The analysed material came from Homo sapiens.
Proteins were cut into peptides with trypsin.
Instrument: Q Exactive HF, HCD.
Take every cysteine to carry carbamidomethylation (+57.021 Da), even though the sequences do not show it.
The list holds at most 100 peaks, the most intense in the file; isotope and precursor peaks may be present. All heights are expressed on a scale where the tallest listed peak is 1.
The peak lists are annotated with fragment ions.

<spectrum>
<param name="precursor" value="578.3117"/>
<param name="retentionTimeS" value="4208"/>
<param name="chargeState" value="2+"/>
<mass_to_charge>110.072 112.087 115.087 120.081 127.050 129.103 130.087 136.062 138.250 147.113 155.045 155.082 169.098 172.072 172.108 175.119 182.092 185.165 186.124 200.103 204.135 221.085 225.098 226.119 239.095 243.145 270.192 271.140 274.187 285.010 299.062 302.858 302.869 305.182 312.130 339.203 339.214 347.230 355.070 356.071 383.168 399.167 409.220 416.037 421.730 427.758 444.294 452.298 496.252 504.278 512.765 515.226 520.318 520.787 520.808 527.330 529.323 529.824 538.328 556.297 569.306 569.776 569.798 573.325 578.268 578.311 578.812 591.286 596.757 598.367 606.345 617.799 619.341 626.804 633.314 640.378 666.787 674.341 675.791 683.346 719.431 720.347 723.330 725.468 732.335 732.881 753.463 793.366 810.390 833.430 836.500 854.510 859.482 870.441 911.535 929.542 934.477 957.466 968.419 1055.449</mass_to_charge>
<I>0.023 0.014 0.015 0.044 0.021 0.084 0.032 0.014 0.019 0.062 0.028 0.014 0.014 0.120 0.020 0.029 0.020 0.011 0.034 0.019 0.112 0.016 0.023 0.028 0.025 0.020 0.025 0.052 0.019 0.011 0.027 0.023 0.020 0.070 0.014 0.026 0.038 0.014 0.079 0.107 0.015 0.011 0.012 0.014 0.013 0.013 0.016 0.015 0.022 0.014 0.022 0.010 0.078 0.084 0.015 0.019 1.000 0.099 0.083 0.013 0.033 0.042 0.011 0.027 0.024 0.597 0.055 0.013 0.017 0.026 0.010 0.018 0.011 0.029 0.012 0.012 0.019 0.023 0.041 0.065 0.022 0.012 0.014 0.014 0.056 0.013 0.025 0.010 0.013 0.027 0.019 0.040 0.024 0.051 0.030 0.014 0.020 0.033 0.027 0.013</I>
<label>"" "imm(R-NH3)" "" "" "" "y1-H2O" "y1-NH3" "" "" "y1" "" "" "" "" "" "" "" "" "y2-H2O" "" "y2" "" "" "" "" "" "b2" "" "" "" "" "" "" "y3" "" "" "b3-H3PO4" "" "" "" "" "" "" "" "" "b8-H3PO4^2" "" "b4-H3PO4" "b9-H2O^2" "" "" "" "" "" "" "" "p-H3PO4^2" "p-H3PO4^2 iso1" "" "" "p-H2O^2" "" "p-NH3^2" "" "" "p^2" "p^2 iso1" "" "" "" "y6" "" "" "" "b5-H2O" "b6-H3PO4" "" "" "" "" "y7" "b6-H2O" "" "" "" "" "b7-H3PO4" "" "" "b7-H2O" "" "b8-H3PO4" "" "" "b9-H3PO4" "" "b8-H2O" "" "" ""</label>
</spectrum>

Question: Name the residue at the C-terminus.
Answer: K = lysine.

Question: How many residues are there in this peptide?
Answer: 10 residues long.

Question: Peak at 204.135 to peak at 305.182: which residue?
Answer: The gap is 101.047, which matches threonine (T), residue mass 101.048.

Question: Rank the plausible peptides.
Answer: RLS[Phospho]ITSLTGK
Confidence: 99%

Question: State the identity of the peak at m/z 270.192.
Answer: m/z 270.192 is identified as b2, representing the first 2 residues (RL), charge 1+.